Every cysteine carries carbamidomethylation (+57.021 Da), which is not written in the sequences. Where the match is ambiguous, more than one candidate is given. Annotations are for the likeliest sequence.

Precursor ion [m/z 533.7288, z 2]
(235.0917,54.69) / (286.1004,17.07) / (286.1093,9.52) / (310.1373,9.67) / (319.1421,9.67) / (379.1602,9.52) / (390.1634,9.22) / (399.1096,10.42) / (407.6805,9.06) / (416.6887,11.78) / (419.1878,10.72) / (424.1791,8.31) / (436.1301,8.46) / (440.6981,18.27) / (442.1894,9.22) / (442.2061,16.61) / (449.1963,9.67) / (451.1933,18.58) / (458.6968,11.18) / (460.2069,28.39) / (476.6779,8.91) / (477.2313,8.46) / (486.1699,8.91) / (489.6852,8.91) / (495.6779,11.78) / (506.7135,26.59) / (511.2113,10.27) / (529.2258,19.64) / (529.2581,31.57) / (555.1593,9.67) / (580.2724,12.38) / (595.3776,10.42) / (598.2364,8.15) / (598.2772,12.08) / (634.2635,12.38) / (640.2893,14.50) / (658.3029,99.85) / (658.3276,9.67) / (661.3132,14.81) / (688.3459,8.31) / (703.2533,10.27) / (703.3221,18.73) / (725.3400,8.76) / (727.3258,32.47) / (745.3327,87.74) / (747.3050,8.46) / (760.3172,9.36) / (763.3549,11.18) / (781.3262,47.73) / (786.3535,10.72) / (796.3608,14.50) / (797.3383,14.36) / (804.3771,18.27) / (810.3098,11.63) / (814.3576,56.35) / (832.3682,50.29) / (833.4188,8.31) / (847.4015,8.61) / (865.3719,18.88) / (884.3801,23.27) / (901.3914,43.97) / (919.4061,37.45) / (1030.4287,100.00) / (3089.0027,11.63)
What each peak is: 235.09 is y2 +SE; 781.33 is y7; 529.26 is b5; 658.30 is b6 +E; 745.33 is b7 +S; 832.37 is b8 +S; 416.69 is b8^2+; 919.41 is b9 +S; 460.21 is b9^2+; 640.29 is b6-18; 727.33 is b7-18; 814.36 is b8-18; 407.68 is b8-18^2+; 901.39 is b9-18; 451.19 is b9-18^2+; 804.38 is a8
Possible sequences:
* DGLKDESSSE - 99%
PTMs: none | Elemental formula: C41H67N11O22 | Monoisotopic mass: 1065.4462 Da | Matched intensity: 49% | Bonds covered: 6 of 9 | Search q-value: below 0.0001 | Source protein: Sec-independent protein translocase protein TatA (tatA, B8GX57) | Residues: 42-51 | Measured neutral mass: 1065.443 Da | Peptide ends: one end was not made by the enzyme

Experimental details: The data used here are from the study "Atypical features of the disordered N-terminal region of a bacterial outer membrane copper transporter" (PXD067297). The sample analysed here came from Caulobacter vibrioides NA1000. Sample conditions: strain: NA1000; medium: PYE. Digest: trypsin. Instrument = timsTOF Pro.